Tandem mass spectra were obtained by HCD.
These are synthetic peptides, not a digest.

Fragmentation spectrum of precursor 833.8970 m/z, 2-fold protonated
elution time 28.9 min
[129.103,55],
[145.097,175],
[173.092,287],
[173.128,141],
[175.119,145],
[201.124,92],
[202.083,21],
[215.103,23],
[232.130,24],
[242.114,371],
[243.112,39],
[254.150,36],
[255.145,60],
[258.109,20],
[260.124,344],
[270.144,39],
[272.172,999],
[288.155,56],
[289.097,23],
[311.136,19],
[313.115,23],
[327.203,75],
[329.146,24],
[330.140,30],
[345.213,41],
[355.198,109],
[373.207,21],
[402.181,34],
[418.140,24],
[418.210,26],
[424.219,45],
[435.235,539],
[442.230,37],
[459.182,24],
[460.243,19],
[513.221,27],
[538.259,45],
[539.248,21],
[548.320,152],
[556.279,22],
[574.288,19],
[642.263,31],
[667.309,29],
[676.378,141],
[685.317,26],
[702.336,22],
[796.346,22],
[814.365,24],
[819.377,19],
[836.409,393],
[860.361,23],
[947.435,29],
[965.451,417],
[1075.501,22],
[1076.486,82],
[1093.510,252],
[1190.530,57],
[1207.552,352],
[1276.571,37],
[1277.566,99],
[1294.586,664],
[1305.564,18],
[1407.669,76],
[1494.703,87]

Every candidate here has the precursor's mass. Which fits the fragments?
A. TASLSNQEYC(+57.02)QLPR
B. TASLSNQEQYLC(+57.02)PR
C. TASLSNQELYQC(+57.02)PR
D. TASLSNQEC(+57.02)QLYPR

Final answer: D, TASLSNQEC(+57.02)QLYPR. Matched b and y ions per candidate: 15 for A, 15 for B, 15 for C and 18 for D.

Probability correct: 99%
Ions assigned:
m/z 175.12: y1
m/z 272.17: y2
m/z 435.24: y3
m/z 548.32: y4
m/z 676.38: y5
m/z 836.41: y6
m/z 965.45: y7
m/z 1093.51: y8
m/z 1207.55: y9
m/z 1294.59: y10
m/z 1407.67: y11
m/z 1494.70: y12
m/z 173.09: b2
m/z 260.12: b3
m/z 373.21: b4
m/z 460.24: b5
m/z 574.29: b6
m/z 702.34: b7
m/z 255.15: y2-NH3
m/z 418.21: y3-NH3
m/z 819.38: y6-NH3
m/z 947.44: y7-H2O
m/z 1075.50: y8-H2O
m/z 1076.49: y8-NH3
m/z 538.26: y8-H2O++
m/z 1190.53: y9-NH3
m/z 1276.57: y10-H2O
m/z 1277.57: y10-NH3
m/z 242.11: b3-H2O
m/z 355.20: b4-H2O
m/z 442.23: b5-H2O
m/z 685.32: b7-NH3
m/z 814.37: b8-NH3
m/z 145.10: a2
m/z 232.13: a3
m/z 345.21: a4
m/z 173.13: internal-SL-CO
m/z 201.12: internal-SL
m/z 202.08: internal-SN
m/z 258.11: internal-QE
m/z 270.14: internal-SLS-H2O
m/z 288.16: internal-SLS
m/z 289.10: internal-C(+57.02)Q
m/z 330.14: internal-SNQ
m/z 402.18: internal-C(+57.02)QL
m/z 418.14: internal-QEC(+57.02)
m/z 459.18: internal-SNQE